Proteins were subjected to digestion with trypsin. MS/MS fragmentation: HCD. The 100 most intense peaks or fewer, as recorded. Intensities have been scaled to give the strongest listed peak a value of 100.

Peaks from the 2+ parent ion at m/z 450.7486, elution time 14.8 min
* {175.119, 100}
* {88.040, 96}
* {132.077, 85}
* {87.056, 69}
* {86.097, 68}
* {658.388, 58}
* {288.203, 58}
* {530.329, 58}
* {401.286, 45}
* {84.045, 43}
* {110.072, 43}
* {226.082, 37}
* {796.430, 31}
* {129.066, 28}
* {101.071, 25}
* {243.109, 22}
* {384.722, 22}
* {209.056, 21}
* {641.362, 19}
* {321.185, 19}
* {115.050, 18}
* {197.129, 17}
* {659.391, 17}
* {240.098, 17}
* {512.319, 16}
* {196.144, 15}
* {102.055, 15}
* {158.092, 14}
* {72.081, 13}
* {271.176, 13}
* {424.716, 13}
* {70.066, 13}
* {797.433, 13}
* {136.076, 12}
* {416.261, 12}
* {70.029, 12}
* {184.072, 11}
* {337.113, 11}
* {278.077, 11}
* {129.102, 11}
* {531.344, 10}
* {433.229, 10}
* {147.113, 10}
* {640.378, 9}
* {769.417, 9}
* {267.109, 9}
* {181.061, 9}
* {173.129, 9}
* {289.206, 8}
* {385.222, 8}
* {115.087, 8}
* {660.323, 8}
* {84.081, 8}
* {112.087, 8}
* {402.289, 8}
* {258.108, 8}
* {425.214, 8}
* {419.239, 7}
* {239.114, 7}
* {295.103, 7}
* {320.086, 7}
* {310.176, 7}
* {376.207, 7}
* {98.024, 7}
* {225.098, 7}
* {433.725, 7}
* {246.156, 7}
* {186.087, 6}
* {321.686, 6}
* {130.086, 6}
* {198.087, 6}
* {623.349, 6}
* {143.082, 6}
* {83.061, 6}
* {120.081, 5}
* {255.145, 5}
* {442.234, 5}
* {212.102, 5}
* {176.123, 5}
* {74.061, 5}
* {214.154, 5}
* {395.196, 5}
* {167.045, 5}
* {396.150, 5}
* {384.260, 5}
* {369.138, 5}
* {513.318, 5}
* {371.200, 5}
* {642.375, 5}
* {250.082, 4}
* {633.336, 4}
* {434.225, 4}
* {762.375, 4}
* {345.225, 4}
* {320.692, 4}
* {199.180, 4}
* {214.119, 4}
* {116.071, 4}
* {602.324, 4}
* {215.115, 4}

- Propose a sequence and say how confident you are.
  NQQELLR 0.99

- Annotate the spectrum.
  84.045 = immonium E-H2O, 86.097 = immonium L/I, 87.056 = a1, 101.071 = immonium Q, 102.055 = immonium E, 112.087 = immonium R-NH3, 158.092 = y1-NH3, 175.119 = y1, 176.123 = y1+i, 215.115 = a2, 225.098 = b2-H2O, 226.082 = b2-NH3, 240.098 = internal-QE-H2O, 243.109 = b2, 258.108 = internal-QE, 271.176 = y2-NH3, 288.203 = y2, 289.206 = y2+i, 320.692 = y5-H2O²⁺, 321.185 = y5-NH3²⁺, 321.686 = y5-NH3²⁺+i, 384.260 = y3-NH3, 384.722 = y6-H2O²⁺, 385.222 = y6-H2O²⁺+i, 401.286 = y3, 402.289 = y3+i, 442.234 = precursor-NH3²⁺, 512.319 = y4-H2O, 513.318 = y4-H2O+i, 530.329 = y4, 640.378 = y5-H2O, 641.362 = y5-NH3, 658.388 = y5, 659.391 = y5+i, 769.417 = y6-NH3

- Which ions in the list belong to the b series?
  b2.

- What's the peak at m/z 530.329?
  mz=530.329; ion=y4; description=the last 4 residues (ELLR), charge 1+